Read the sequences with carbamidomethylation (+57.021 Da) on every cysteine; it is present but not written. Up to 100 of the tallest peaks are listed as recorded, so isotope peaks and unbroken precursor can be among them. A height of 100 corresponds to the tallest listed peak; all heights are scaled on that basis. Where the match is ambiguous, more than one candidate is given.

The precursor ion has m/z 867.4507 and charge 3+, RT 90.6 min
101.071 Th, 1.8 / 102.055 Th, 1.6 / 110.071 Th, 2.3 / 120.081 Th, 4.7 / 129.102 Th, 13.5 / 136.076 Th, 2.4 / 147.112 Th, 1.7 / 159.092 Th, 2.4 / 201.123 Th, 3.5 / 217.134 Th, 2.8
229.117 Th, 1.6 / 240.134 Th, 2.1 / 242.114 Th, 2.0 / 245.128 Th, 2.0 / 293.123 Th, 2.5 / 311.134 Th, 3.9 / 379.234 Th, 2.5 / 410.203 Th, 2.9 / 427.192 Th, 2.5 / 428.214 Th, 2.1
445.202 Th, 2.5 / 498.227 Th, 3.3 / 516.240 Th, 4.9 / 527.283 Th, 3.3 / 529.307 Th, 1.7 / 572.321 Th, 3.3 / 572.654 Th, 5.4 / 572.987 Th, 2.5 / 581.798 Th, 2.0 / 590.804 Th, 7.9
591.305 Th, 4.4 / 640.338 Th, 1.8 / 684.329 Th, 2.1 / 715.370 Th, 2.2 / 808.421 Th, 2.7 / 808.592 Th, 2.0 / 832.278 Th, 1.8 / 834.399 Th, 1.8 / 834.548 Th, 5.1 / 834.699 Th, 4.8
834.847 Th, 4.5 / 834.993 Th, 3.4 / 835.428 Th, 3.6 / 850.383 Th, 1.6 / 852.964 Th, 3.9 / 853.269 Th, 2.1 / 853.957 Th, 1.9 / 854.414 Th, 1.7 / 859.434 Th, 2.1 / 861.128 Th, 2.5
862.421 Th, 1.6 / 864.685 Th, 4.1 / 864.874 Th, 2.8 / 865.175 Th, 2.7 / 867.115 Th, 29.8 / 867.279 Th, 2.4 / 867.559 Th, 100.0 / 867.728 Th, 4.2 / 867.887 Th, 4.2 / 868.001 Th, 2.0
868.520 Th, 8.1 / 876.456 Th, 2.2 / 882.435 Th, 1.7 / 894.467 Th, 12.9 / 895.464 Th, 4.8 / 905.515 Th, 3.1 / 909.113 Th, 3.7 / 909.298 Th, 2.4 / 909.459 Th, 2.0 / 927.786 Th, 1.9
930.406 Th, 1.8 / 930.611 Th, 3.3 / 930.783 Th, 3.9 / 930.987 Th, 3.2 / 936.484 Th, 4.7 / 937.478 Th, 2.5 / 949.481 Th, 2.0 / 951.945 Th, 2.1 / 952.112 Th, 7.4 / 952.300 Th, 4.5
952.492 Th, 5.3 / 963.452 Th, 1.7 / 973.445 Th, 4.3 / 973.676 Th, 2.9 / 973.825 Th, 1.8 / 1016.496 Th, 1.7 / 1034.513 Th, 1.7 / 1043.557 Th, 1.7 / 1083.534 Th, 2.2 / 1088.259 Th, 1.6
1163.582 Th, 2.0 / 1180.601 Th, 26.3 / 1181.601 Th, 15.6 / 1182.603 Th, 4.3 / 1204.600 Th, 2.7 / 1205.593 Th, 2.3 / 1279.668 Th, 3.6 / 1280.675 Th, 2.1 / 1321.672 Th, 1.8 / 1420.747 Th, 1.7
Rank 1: AASGSAAPAPIPGSSVVPFTTMQSAVAK
Chance of being right: 0.90
Mods: none; Molecular formula: C114H186N30O37S; Matched intensity: 33%; Backbone bonds with an ion: 9 of 27
Peak identities: {"1180.601": "y11", "1181.601": "y11 iso1", "129.102": "y1-H2O", "894.467": "b11", "590.804": "y11++", "516.240": "b7", "895.464": "b11 iso1", "120.081": "Imm-F", "936.484": "y9", "591.305": "y11++ iso1", "1182.603": "y11 iso2", "1279.668": "y12", "835.428": "y8", "201.123": "y2-NH3", "498.227": "b7-H2O", "527.283": "internal-PGSSVV", "1204.600": "b15-H2O", "445.202": "b6", "427.192": "b6-H2O", "379.234": "internal-PAPI", "876.456": "b11-H2O", "240.134": "internal-AAP", "684.329": "b9", "428.214": "internal-PGSSV", "1280.675": "y12 iso1", "242.114": "internal-PGS", "581.798": "y11-H2O++", "1163.582": "y11-NH3", "101.071": "Imm-Q", "1321.672": "b16", "640.338": "y12++", "1420.747": "b17", "147.112": "y1"}

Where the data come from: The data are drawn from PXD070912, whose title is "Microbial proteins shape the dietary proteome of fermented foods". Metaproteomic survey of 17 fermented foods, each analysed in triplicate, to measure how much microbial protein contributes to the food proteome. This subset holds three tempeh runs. Experimental condition: material: tempeh; extract: SDS lysate, S-Trap tryptic peptides. The digest was prepared with trypsin. Run on Orbitrap Exploris 480, fragmented with HCD.